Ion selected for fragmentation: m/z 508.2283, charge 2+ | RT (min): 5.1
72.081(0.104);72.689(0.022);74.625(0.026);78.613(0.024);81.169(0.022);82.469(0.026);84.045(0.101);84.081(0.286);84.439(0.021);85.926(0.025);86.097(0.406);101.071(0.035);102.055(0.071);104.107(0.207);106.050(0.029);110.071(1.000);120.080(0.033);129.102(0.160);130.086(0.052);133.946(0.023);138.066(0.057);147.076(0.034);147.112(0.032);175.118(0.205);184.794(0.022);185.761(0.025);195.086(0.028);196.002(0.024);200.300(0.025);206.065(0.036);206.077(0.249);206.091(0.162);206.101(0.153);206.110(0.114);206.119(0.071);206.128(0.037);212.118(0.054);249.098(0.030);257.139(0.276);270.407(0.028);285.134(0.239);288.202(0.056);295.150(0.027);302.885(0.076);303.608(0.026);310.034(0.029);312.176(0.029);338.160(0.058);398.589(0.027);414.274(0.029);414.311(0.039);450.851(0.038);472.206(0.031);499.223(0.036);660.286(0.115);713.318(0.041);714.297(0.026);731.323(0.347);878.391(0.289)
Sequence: HFATSC(+57.02)HR
Confidence: confident, 99%
Other contenders: none close
Modified residues: carbamidomethylation on C6; Formula: C42H62N16O12S; Error: -3.3 ppm; Share of listed intensity explained: 47%; Cleavages seen: 6 of 7; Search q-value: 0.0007; Protein match: Laminin subunit beta-2 (Lamb2, Q61292); Protein positions: 939-946; Organism: Mus musculus; Observed mass: 1014.442 Da
Fragment ions: H immonium at 110.071 | F immonium at 120.080 | y1 at 175.118 | a2 at 257.139 | b2 at 285.134 | y2-NH3 at 295.150 | y2 at 312.176 | b3-H2O at 338.160 | y3 at 472.206 | prec-H2O^2 at 499.223 | y5 at 660.286 | y6-H2O at 713.318 | y6-NH3 at 714.297 | y6 at 731.323 | y7 at 878.391

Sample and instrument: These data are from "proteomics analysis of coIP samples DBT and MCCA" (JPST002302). The sample was sourced from Mus musculus. Protein cleavage by trypsin. Fragmentation was carried out by HCD, with Q Exactive as the instrument.